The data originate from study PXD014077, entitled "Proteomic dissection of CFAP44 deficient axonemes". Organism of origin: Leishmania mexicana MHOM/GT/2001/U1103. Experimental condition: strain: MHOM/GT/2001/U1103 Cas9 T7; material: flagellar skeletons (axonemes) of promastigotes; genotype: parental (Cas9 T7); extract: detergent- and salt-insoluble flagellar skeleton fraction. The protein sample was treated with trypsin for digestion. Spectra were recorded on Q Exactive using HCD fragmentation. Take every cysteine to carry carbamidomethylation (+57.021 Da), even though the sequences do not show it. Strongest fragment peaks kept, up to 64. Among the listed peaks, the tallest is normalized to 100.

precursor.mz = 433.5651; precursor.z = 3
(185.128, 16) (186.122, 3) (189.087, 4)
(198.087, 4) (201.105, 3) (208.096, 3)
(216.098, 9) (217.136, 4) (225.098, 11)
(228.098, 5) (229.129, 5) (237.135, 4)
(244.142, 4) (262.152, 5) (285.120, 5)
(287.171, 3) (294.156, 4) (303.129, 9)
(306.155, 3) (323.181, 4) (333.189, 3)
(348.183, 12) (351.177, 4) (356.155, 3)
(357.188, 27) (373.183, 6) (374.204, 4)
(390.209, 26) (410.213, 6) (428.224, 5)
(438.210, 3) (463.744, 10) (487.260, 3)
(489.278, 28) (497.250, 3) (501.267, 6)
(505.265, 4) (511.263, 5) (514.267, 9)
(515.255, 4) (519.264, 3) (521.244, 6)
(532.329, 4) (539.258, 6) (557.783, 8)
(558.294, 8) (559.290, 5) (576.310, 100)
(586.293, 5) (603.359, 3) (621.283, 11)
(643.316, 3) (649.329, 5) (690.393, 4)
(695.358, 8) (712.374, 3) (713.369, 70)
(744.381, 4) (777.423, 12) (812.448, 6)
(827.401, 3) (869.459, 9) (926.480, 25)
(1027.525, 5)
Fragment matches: 333.189 -> y3 +SAR | 390.209 -> y4 +G | 489.278 -> y5 +V | 576.310 -> y6 +S | 713.369 -> y7 +H | 357.188 -> y7^2 | 869.459 -> y9 +GV | 926.480 -> y10 +G | 463.744 -> y10^2 | 1027.525 -> y11 +T | 514.267 -> y11^2 | 557.783 -> y12^2 +S | 185.128 -> b2 +LA | 229.129 -> y2-NH3 | 373.183 -> y4-NH3 | 558.294 -> y6-H2O | 695.358 -> y7-H2O | 348.183 -> y7-H2O^2 | 505.265 -> y11-H2O^2 | 189.087 -> internal ST | 198.087 -> internal TGG-H2O | 216.098 -> internal TGG | 225.098 -> internal HS | 237.135 -> internal VH | 294.156 -> internal GVH | 303.129 -> internal STGG | 351.177 -> internal GGVH
Call: LASTGGVHSVGSAR, probability 99%
Mods: none
Monoisotopic mass: 1297.6739 Da
Precursor error: -0.3 ppm
Bonds covered: 9 of 13
From protein: Actin-like protein (LMXM_15_1330, E9AQC5)
Residues: 380-393
Measured neutral mass: 1297.673 Da
Order taken from the database: L1-A2, G6-V7, S12-R14